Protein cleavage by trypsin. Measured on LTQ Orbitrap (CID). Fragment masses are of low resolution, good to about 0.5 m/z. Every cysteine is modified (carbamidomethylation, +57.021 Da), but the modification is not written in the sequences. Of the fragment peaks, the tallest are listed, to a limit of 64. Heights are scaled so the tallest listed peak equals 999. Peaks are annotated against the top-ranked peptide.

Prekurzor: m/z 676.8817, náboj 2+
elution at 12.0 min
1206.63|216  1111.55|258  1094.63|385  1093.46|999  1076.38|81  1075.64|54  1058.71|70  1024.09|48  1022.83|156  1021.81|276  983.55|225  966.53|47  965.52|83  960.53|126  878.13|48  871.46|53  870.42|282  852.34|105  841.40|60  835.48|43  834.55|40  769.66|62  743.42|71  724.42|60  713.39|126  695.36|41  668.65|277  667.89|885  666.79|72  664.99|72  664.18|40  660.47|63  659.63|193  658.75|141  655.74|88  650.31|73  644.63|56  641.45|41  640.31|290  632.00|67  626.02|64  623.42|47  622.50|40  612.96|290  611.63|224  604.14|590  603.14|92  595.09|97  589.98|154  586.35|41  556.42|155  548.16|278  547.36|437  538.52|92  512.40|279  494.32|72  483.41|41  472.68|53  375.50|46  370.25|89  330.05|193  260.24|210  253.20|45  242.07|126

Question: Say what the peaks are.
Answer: b2 = 242.07, y2 = 260.24, b3 = 370.25, y4-H2O = 494.32, y4 = 512.40, b9++ or y9-H2O++ = 547.36, y9++ = 556.42, b10++ = 604.14, y5 = 640.31, y5 iso1 = 641.45, parent-H2O++ = 667.89, b6-H2O = 695.36, b6 = 713.39, b7 = 841.40, y7-H2O = 852.34, y7 = 870.42, y7 iso1 = 871.46, b8-H2O = 960.53, y8-H2O = 965.52, y8 = 983.55, b9-H2O = 1075.64, b9 = 1093.46, b9 iso1 = 1094.63, y9 = 1111.55, b10 = 1206.63

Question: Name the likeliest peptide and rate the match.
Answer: IQQLTEKHDIK 99%